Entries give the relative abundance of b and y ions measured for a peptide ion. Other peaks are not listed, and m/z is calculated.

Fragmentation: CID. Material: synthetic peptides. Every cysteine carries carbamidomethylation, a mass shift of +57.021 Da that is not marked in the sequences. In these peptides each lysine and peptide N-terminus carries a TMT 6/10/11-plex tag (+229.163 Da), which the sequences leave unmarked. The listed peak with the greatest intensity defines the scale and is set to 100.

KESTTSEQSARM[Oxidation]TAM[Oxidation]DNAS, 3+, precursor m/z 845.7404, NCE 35
503.303 7 b5(2+)
546.819 4 b6(2+)
553.192 4 y5
611.340 11 b7(2+)
675.369 15 b8(2+)
716.471 7 b2
718.885 15 b9(2+)
722.296 7 y13(2+)
754.404 11 b10(2+)
765.812 100 y14(2+)
803.503 81 b3
905.972 11 b12(2+)
956.496 15 b13(2+)
992.015 41 b14(2+)
1028.414 4 y9
1065.532 22 b15(2+)
1123.046 11 b16(2+)
1180.067 7 b17(2+)
1186.483 4 y11

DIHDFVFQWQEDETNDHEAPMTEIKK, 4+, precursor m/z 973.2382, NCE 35
298.174 6 b3(2+)
345.197 20 b1
355.687 17 b4(2+)
359.574 3 y5(3+)
367.270 3 y2(2+)
376.276 23 y1
423.812 11 y3(2+)
429.221 37 b5(2+)
435.605 1 y7(3+)
458.281 18 b2
459.284 4 y8(3+)
478.756 41 b6(2+)
488.334 4 y4(2+)
502.298 3 y9(3+)
538.858 11 y5(2+)
547.985 13 y10(3+)
552.290 13 b7(2+)
586.327 3 y11(3+)
595.340 14 b3
604.378 10 y6(2+)
616.319 48 b8(2+)
624.341 7 y12(3+)
652.904 100 y7(2+)
658.024 24 y13(3+)
688.423 83 y8(2+)
701.038 37 y14(3+)
709.359 18 b9(2+)
710.367 69 b4
733.534 21 y2
739.380 15 y15(3+)
752.944 52 y9(2+)
773.388 14 b10(2+)
782.395 8 y16(3+)
796.024 7 b17(3+)
821.474 96 y10(2+)
825.081 13 y17(3+)
837.909 39 b11(2+)
839.038 18 b18(3+)
846.618 24 y3
857.435 32 b5
862.717 13 b19(3+)
878.987 18 y11(2+)
887.107 18 y18(3+)
895.423 25 b12(2+)
929.794 24 y19(3+)
936.008 37 y12(2+)
938.748 17 b21(3+)
956.504 44 b6
959.944 14 b13(2+)
975.660 6 y4
978.816 7 y20(3+)
986.532 23 y13(2+)
1010.468 10 b14(2+)
1011.839 13 y21(3+)
1015.445 4 b23(3+)
1051.054 24 y14(2+)
1053.140 7 b24(3+)
1060.862 37 y22(3+)
1067.489 11 b15(2+)
1076.708 21 y5
1099.204 24 y23(3+)
1103.572 31 b7
1108.567 24 y15(2+)
1125.003 11 b16(2+)
1144.891 25 y24(3+)
1172.226 11 b25(3+)
1173.088 32 y16(2+)
1182.585 11 y25(3+)
1193.532 14 b17(2+)
1207.748 8 y6
1231.631 34 b8
1237.118 13 y17(2+)
1258.054 10 b18(2+)
1293.572 23 b19(2+)
1304.801 35 y7
1330.157 24 y18(2+)
1342.099 3 b20(2+)
1375.838 14 y8
1394.187 4 y19(2+)
1407.619 3 b21(2+)
1417.710 10 b9
1458.143 3 b22(2+)
1467.721 14 y20(2+)
1504.881 7 y9
1517.255 1 y21(2+)
1522.664 4 b23(2+)
1545.769 7 b10
1641.940 6 y10
1674.811 3 b11
1716.832 4 y24(2+)
1789.838 17 b12
1918.881 3 b13

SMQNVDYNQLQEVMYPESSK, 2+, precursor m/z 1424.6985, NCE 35
448.243 1 b2
463.308 4 y2
550.340 17 y3
576.301 6 b3
679.382 3 y4
690.344 10 b4
776.435 100 y5
789.413 15 b5
904.440 60 b6
939.498 41 y6
972.982 2 y14(2+)
1067.503 13 b7
1070.539 51 y7
1137.052 5 y17(2+)
1169.607 25 y8
1181.546 13 b8
1298.650 15 y9
1309.604 26 b9
1539.793 10 y11
1550.747 17 b11
1667.851 5 y12
1679.790 21 b12
1778.858 27 b13
1781.894 10 y13
1909.899 26 b14
1944.957 20 y14

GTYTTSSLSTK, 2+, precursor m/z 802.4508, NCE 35
287.192 13 b1
376.276 53 y1
388.239 34 b2
477.323 51 y2
551.303 51 b3
564.355 100 y3
608.835 17 y9(2+)
652.350 59 b4
659.359 2 y10(2+)
677.440 40 y4
753.398 51 b5
764.472 55 y5
840.430 40 b6
851.504 84 y6
927.462 48 b7
952.551 79 y7
1040.546 56 b8
1053.599 91 y8
1127.578 47 b9
1216.662 47 y9
1228.626 15 b10
1317.710 19 y10